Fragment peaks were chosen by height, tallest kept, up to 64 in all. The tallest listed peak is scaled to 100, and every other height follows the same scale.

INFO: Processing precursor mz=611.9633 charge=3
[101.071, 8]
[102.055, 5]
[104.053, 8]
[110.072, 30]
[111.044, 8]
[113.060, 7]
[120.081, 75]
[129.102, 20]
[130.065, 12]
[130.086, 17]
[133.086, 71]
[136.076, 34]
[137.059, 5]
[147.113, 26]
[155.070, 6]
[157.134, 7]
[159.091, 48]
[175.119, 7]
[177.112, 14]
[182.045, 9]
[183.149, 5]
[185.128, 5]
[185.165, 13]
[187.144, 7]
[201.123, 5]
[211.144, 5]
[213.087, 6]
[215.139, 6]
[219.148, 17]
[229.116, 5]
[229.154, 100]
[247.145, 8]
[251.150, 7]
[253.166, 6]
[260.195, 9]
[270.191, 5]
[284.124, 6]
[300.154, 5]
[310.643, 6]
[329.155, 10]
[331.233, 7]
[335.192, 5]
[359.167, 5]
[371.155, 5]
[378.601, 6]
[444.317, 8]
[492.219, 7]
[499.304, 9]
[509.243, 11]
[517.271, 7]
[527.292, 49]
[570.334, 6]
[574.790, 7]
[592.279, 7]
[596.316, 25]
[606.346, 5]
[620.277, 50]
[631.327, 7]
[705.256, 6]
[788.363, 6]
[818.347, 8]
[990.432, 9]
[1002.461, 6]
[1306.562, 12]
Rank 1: RGDYQPASDATSGWLPL
Confidence: 99%
Calculated mass: 1832.8693 Da; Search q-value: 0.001; Residues whose order the peaks leave open: R1-D3, S8-D9, A10-G13, W14-L15, P16-L17
Annotation: {"101.071": "Q immonium", "136.076": "Y immonium", "159.091": "W immonium", "211.144": "y2-H2O+", "229.154": "y2+", "310.643": "b5++", "329.155": "b3+", "359.167": "b6++", "371.155": "int(PASD)", "492.219": "b4+", "592.279": "a5+", "620.277": "b5+", "788.363": "b7+", "990.432": "b9+", "1306.562": "b13+"}

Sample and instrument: Material from Arabidopsis thaliana was analysed. Experimental condition: material: immunoprecipitated protein; extract: immunoprecipitation, tryptic digest. enzyme=trypsin. Fragmentation by HCD; spectra measured on Q Exactive HF.